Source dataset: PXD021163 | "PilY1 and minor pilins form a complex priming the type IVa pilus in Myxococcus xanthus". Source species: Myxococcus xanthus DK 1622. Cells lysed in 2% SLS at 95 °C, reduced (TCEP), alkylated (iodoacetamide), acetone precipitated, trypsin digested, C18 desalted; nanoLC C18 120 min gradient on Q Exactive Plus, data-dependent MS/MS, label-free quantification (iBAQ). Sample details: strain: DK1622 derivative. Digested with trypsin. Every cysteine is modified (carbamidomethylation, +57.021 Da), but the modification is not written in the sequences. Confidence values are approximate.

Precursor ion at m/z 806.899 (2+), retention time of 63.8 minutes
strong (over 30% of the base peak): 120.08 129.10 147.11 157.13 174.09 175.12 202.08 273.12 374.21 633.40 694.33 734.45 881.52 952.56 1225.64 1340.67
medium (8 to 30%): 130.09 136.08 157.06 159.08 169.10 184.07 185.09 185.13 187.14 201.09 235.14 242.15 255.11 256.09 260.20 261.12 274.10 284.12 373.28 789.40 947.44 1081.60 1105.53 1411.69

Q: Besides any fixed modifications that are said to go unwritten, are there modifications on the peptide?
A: No, none.

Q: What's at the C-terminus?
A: That is lysine (K).

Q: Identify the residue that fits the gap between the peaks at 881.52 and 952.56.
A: Spacing 71.04 -> alanine (A), residue mass 71.04.

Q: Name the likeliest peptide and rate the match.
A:
* NSADGSEAFTPYIIK (confidence 99%)

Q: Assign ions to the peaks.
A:
  202.08 b_2
  633.40 y_5
  129.10 y_1-H2O
  952.56 y_8
  147.11 y_1
  120.08 imm. F
  881.52 y_7
  734.45 y_6
  1225.64 y_11
  374.21 internal-PYI
  174.09 a_2
  1340.67 y_12
  273.12 b_3
  256.09 b_3-NH3
  130.09 y_1-NH3
  136.08 imm. Y
  184.07 b_2-H2O
  260.20 y_2
  1081.60 y_9
  159.08 internal-SA
  255.11 b_3-H2O
  261.12 internal-PY
  373.28 y_3
  1411.69 y_13
  201.09 internal-EA
  274.10 internal-SAD

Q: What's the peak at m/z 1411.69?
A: The annotation at m/z 1411.69 is y_13, which stands for the last 13 residues (ADGSEAFTPYIIK), charge 1+.